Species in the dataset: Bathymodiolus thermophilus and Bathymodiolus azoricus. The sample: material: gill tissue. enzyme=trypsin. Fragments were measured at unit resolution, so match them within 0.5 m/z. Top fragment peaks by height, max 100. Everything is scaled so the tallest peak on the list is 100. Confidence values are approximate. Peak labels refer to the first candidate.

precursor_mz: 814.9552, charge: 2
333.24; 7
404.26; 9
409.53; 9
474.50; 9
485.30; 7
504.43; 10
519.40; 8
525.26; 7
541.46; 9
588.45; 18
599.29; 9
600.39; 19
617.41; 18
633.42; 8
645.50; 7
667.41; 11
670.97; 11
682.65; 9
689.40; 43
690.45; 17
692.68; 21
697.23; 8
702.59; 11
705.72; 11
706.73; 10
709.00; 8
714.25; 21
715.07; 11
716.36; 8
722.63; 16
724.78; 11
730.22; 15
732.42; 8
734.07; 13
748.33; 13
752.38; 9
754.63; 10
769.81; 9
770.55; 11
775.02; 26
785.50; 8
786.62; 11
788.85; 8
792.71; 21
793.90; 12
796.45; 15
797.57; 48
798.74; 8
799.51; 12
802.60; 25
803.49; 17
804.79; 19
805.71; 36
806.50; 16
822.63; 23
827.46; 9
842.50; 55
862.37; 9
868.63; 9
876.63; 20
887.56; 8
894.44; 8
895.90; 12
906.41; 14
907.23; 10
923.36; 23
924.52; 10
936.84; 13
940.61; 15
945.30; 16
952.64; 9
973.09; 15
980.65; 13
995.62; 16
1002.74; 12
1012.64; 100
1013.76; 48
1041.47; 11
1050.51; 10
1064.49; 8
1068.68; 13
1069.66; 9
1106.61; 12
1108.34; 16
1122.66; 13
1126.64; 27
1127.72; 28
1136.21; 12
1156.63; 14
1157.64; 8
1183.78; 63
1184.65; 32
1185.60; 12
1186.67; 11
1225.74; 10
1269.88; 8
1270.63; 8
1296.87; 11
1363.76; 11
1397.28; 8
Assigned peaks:
mz,ion
474.50,y4+
588.45,y5+
689.40,y6+
802.60,y7+
1012.64,y9+
1126.64,y10+
1183.78,y11+
1296.87,y12+
722.63,y13++
333.24,b3+
617.41,b6+
714.25,b7+
827.46,b8+
940.61,b9+
1041.47,b10+
485.30,b5-H2O+
599.29,b6-H2O+
600.39,b6-NH3+
697.23,b7-NH3+
1363.76,b13-H2O+
805.71,precursor-H2O++
690.45,y6+ iso1
715.07,b7+ iso1
1013.76,y9+ iso1
1184.65,y11+ iso1
Best match: ANM(+15.99)IGNPLLTNLLTK - 99%
Modified residues: oxidation on M3; Molecular formula: C71H125N19O22S; Monoisotopic mass: 1627.8967 Da; Mass error: -0.5 ppm; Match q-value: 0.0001; Order taken from the database: A1-N2, L12-K15